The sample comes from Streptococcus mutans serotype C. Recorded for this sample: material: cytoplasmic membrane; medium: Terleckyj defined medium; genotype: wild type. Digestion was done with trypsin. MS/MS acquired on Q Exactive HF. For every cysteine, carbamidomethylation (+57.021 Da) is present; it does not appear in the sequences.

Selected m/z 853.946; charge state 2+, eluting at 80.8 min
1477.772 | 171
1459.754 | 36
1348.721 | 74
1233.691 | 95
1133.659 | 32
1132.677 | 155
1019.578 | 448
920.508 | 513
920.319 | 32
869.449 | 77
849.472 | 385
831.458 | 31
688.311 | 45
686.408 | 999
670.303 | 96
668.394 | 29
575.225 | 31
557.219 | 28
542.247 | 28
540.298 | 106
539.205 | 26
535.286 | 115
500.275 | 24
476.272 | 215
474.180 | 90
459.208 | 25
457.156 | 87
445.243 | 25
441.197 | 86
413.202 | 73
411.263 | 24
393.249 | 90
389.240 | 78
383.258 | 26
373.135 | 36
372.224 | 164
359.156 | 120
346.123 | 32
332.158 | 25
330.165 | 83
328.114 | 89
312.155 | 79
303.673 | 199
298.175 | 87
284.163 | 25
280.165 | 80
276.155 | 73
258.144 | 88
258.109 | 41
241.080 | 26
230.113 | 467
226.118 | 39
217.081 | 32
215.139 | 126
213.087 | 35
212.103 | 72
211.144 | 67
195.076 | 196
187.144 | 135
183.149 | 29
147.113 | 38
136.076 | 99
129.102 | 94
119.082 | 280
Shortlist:
#1 TQEDTLVAYPLSIEK: very strong
Mods: none
Elemental formula: C76H123N17O27
Monoisotopic mass: 1705.8774 Da
Share of listed intensity explained: 77%
Bonds covered: 12 of 14
Measured neutral mass: 1705.877 Da
Order not shown by the fragments: T1-Q2, P10-L11
Fragment annotation: y1-18 129.10, immonium Y 136.08, y1 147.11, internal PL-28 183.15, internal TL-28 187.14, internal PL 211.14, b2-18 212.10, b2-17 213.09, internal TL 215.14, internal DT 217.08, b2 230.11, internal QE 258.11, y2-18 258.14, y2 276.16, internal PLS-18 280.17, internal PLS 298.18, internal DTL-18 312.16, internal EDT-18 328.11, internal DTL 330.17, internal AYP 332.16, internal EDT 346.12, b3 359.16, internal QED 373.14, y3 389.24, internal PLSI 411.26, internal AYPL 445.24, b4-17 457.16, internal EDTL 459.21, b4 474.18, y4 476.27, internal PLSIE 540.30, b5-18 557.22, b5 575.23, y6-18 668.39, b6-18 670.30, y6 686.41, b6 688.31, y7-18 831.46, y7 849.47, y8 920.51, y9 1019.58, y11 1233.69, y12 1348.72, y13-18 1459.75, y13 1477.77